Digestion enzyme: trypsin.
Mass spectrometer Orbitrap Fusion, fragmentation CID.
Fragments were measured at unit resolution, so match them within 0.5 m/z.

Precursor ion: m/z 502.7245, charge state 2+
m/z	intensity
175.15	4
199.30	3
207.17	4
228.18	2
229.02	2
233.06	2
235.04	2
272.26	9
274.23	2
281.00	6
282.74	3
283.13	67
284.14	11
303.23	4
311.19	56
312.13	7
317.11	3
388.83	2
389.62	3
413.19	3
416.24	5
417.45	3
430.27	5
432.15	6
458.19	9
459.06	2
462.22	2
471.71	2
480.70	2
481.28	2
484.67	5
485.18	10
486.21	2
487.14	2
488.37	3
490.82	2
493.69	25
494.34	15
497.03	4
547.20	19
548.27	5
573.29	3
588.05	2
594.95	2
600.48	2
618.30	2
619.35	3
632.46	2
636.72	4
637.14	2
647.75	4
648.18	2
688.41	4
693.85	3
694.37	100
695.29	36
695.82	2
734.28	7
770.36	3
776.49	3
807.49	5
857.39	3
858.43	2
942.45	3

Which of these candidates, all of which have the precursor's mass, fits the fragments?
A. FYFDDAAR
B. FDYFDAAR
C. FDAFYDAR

A, FYFDDAAR. Tally of matched b and y ions: 11 for A, 6 for B and 3 for C.

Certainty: high, 99%
Fragment assignments:
175.15	y1
317.11	y3
432.15	y4
547.20	y5
274.23	y5++
694.37	y6
857.39	y7
311.19	b2
458.19	b3
573.29	b4
688.41	b5
228.18	y2-H2O
283.13	a2
430.27	a3
493.69	prec-H2O++
459.06	b3 13C
548.27	y5 13C
695.29	y6 13C